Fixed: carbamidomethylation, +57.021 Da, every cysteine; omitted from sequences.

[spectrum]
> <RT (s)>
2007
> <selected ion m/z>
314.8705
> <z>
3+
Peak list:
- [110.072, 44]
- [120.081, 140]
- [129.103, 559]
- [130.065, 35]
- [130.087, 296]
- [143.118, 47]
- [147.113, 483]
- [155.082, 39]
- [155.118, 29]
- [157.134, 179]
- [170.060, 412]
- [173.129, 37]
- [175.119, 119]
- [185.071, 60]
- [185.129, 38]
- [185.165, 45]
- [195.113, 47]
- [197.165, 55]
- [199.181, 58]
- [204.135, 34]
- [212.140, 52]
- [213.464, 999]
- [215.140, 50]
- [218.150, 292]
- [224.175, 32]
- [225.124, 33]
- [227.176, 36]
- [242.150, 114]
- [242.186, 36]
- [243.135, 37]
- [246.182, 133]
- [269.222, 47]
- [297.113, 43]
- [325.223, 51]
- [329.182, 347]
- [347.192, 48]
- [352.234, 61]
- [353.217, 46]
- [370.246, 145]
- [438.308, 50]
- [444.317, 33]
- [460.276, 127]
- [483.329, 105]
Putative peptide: KIQLLEAK
Certainty: 99%
Formula: C43H79N11O12; Calculated mass: 941.5910 Da; Precursor error: -1.4 ppm; Intensity explained: 45%; Bond coverage: 6 of 7; Measured neutral mass: 941.590 Da; Residues whose order the peaks leave open: K1-I2
Peak assignments: 129.103 = y1-H2O, 147.113 = y1, 329.182 = y3-H2O, 130.087 = y1-NH3, 218.150 = y2, 370.246 = b3, 460.276 = y4, 483.329 = b4, 352.234 = b3-H2O, 347.192 = y3, 353.217 = b3-NH3, 242.186 = b2, 224.175 = b2-H2O

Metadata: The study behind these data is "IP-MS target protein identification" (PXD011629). Recorded for this sample: material: SDS-PAGE gel band of immunoprecipitate; treatment: immunoprecipitation with monoclonal antibody; extract: antibody pull-down, in-gel digest. Enzymatic digestion was performed using trypsin. Ion dissociation was performed by HCD.